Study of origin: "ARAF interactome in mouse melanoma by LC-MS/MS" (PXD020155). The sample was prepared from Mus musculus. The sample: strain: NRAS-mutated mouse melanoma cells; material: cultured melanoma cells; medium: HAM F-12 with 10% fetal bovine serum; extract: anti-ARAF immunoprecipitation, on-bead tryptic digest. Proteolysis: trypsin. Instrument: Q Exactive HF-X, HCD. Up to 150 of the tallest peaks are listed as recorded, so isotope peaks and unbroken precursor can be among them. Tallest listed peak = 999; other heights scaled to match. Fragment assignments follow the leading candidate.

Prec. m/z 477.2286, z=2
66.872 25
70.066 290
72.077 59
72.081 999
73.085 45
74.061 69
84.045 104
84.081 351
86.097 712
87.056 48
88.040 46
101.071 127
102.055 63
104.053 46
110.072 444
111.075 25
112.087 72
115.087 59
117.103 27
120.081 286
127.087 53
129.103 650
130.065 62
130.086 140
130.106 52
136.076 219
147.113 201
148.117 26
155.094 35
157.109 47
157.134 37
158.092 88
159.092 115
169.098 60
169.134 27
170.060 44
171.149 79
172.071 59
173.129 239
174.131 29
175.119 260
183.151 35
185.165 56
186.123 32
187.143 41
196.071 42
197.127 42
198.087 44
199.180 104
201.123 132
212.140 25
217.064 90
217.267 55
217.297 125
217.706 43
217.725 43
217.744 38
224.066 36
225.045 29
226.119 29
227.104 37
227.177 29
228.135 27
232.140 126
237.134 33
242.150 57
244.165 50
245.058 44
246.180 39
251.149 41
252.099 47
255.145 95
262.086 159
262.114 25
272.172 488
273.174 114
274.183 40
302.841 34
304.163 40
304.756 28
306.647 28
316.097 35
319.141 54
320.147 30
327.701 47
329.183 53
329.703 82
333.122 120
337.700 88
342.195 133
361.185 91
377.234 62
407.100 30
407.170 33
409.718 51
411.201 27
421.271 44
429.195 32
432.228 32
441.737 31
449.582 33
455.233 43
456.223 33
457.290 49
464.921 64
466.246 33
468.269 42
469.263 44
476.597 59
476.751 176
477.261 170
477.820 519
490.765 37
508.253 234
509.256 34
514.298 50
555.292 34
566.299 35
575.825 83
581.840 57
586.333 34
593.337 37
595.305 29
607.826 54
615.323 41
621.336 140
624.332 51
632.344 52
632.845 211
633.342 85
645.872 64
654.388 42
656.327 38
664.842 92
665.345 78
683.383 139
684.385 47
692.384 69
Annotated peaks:
mz,ion
175.119,y1+ +R
232.140,y2+ +G
361.185,y3+ +E
508.253,y4+ +F
621.336,y5+ +L
692.384,y6+ +A
262.086,b2+ +M(+15.99)N
333.122,b3+ +A
157.109,y1-H2O+
158.092,y1-NH3+
198.087,b2-CH4SO+
245.058,b2-NH3+
316.097,b3-NH3+
84.045,E-H2O immonium
86.097,L/I immonium
87.056,N immonium
102.055,E immonium
104.053,M immonium
112.087,R-NH3 immonium
120.081,F immonium
509.256,y4+ M+1
Rank 1: M(+15.99)NALFEGR
Probability correct: 99%
PTMs: oxidation on M1
Mass error: -1.1 ppm
Bonds covered: 6 of 7
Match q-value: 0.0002
From protein: Pinin (Pnn, O35691)
Location: 262-269
Organism: Mus musculus
Residues the ladder does not order: M1-N2